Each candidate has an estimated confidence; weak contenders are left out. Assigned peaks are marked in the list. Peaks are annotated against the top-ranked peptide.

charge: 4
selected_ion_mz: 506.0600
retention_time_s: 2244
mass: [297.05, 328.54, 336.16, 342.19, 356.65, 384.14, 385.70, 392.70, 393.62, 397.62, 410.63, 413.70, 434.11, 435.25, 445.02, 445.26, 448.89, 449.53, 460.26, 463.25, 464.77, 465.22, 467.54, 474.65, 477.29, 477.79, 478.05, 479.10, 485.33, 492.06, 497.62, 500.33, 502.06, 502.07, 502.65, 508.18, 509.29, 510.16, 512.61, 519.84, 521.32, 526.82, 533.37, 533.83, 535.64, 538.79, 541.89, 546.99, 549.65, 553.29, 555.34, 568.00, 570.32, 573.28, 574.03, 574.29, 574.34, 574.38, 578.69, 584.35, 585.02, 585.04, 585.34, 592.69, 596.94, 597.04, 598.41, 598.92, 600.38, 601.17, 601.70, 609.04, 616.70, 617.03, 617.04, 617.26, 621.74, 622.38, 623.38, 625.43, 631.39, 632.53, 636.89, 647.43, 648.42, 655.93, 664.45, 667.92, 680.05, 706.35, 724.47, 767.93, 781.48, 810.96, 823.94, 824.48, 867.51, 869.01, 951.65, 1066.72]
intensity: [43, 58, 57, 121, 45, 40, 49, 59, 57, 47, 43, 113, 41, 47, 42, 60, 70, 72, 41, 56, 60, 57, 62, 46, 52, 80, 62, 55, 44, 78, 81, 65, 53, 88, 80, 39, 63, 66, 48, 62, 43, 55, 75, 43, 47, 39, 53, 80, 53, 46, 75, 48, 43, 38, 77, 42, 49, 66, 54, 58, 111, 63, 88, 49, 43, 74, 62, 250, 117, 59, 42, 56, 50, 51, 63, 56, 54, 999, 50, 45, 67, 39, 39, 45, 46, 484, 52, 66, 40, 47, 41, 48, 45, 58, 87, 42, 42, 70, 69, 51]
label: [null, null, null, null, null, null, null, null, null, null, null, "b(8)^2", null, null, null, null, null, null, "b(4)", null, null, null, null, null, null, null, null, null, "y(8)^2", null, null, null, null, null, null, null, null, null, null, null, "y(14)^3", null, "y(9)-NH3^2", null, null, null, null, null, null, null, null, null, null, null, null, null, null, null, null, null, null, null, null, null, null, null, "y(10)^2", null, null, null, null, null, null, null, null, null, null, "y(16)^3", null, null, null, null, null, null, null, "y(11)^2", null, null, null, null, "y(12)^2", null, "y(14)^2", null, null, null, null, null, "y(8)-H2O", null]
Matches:
1. GVFRGGHDILVRSRLLLL [probable]
Modified residues: none
Molecular formula: C92H157N29O22
Precursor error: +2.5 ppm
Matched intensity: 27%
Cleavages seen: 6 of 17
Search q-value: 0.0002
Order not fixed by the main ion series: G1-V2, F3-R4, V11-L18

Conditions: Material from Mus musculus was analysed. Conditions of this sample: material: liver; extract: endogenous peptide extract. The peptides were not produced by a protease digestion step. The instrument was timsTOF HT.